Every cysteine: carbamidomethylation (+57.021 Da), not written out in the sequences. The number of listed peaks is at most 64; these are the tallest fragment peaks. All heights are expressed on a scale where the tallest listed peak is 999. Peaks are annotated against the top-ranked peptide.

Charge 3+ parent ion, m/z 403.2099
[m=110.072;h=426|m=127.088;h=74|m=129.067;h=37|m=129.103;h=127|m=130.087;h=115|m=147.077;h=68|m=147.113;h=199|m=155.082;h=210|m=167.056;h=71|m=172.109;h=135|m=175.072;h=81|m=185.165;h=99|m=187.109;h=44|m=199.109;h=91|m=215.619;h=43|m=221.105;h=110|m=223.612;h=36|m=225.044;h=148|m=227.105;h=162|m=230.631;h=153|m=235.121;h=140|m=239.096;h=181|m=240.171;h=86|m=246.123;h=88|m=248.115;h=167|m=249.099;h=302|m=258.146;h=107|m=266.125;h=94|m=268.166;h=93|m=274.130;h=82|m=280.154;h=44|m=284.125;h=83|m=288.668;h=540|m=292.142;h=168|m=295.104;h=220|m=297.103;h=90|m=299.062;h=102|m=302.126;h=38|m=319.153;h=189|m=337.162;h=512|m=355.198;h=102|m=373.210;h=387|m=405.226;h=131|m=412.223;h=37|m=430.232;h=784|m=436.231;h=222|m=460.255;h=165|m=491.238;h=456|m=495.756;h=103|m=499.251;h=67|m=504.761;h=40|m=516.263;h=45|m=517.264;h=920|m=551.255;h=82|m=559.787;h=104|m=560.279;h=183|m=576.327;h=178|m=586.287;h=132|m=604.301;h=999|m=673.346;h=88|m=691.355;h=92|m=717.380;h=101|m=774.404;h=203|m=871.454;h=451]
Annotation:
y1 +K	147.113
y3 +PE	373.210
y3^2	187.109
y4 +G	430.232
y4^2	215.619
y5 +S	517.264
y6 +S	604.301
y7 +L	717.380
y8 +G	774.404
y9 +P	871.454
y9^2	436.231
y10^2 +H	504.761
b3 +AQH	337.162
b5 +PG	491.238
b5^2	246.123
b7 +LS	691.355
y1-18	129.103
y1-17	130.087
y2-18	258.146
y3-18	355.198
y4-18	412.223
y5-18	499.251
y6-18	586.287
y10-18^2	495.756
y11-18^2	559.787
y11-17^2	560.279
b3-18	319.153
b7-18	673.346
a2	172.109
int. PG-28	127.088
int. SS-28	147.077
int. PG	155.082
int. SS	175.072
int. PE-28	199.109
int. PE	227.105
int. HP	235.121
int. QH	266.125
int. PGL	268.166
int. GPE	284.125
int. HPG	292.142
int. HPGL	405.226
imm H	110.072
ID: AQHPGLSSGPEK [0.99]
Chemical formula: C51H82N16O18
Precursor mass error: +7.1 ppm
Bond coverage: 9 of 11
Taxon: Homo sapiens
Neutral mass: 1206.608 Da
Residues whose order the peaks leave open: A1-Q2, P10-E11

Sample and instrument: The material is from Homo sapiens. Spectra were acquired by HCD fragmentation.